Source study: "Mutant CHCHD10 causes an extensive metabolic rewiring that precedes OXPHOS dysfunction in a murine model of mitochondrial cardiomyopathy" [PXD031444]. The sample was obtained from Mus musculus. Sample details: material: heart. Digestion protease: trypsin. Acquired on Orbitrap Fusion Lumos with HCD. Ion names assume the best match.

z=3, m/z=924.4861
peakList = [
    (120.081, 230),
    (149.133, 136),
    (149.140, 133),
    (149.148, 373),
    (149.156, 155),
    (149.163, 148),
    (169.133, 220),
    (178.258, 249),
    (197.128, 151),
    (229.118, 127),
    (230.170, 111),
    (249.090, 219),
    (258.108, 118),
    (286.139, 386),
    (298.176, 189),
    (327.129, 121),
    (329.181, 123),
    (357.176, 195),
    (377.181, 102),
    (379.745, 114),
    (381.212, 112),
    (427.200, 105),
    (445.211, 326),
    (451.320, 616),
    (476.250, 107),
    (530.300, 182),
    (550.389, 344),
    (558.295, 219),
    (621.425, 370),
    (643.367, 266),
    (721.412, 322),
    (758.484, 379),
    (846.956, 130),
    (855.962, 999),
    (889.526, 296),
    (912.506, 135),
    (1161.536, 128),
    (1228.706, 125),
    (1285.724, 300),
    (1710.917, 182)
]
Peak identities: 451.320 is y1+ +K(+304.21); 550.389 is y2+ +V; 621.425 is y3+ +A; 758.484 is y4+ +H; 379.745 is y4++; 889.526 is y5+ +M; 1228.706 is y8+ +PEL; 1285.724 is y9+ +G; 643.367 is y9++; 721.412 is y11++ +GV; 1710.917 is y14+ +PGD; 855.962 is y14++; 912.506 is y15++ +L; 229.118 is b2+ +VE; 286.139 is b3+ +G; 357.176 is b4+ +A; 846.956 is y14-H2O++; 329.181 is a4+; 169.133 is int PV-CO; 197.128 is int PV; 249.090 is int TM(+15.99); 258.108 is int EGA; 298.176 is int PVT; 327.129 is int PGDG; 445.211 is int PVTM(+15.99); 558.295 is int PVTM(+15.99)L; 120.081 is imm(F)
Putative peptide: VEGAFPVTM(+15.99)LPGDGVGPELMHAVK(+304.21) [medium, 80%]; or VEGAFP(+15.99)VTMLPGDGVGPELMHAVK(+304.21) [very low, 20%]